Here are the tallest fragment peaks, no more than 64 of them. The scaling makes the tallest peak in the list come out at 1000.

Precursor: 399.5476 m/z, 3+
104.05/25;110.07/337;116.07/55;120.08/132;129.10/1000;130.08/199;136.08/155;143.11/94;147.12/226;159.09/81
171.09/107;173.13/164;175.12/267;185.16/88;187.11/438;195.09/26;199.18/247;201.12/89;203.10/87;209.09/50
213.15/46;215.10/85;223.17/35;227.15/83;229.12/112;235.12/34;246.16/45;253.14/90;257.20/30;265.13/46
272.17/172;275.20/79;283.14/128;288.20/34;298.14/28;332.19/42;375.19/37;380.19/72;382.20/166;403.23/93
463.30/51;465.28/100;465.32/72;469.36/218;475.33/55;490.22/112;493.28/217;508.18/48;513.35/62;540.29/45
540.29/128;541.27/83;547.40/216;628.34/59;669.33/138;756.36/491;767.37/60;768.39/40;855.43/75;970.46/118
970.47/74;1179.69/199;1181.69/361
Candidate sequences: {"LLDVSEHANAK": "high, 99%"}
Theoretical neutral mass: 1195.6197 Da
Precursor error: +1.1 ppm
Explained intensity: 32%
Bonds covered: 8 of 10
Order not fixed by the main ion series: N9-A10
Fragment assignments: imm(H) (110.07); y1-H2O (129.10); y1 (147.12); y2-NH3 (201.12); y3 (332.19); y4 (403.23); y5 (540.29); y6 (669.33); y7 (756.36); y8 (855.43); y9 (970.46)

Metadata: Digested with trypsin.